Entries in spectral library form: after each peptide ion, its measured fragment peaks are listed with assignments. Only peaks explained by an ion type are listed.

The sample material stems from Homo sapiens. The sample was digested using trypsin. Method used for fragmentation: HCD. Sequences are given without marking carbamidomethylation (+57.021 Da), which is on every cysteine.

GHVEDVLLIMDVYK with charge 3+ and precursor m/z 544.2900
"110.072","41" "immonium H"
"129.103","80" "y(1)-H2O"
"136.076","85" "immonium Y"
"147.113","94" "y(1)"
"195.088","144" "b(2)"
"199.181","272" "internal LL-CO"
"227.176","89" "internal LL"
"247.074","70" "internal MD"
"294.156","68" "b(3)"
"310.175","318" "y(2)"
"346.145","90" "internal MDV"
"360.158","179" "internal IMD"
"409.246","79" "y(3)"
"423.202","44" "b(4)"
"459.225","52" "internal IMDV"
"473.240","75" "internal LIMD"
"524.273","259" "y(4)"
"538.227","422" "b(5)"
"609.299","260" "a(6)"
"619.284","56" "b(6)-H2O"
"637.297","999" "b(6)"
"655.312","764" "y(5)"
"722.385","86" "a(7)"
"750.378","743" "b(7)"
"768.396","728" "y(6)"
"863.464","182" "b(8)"
"881.478","457" "y(7)"
Probability: 99%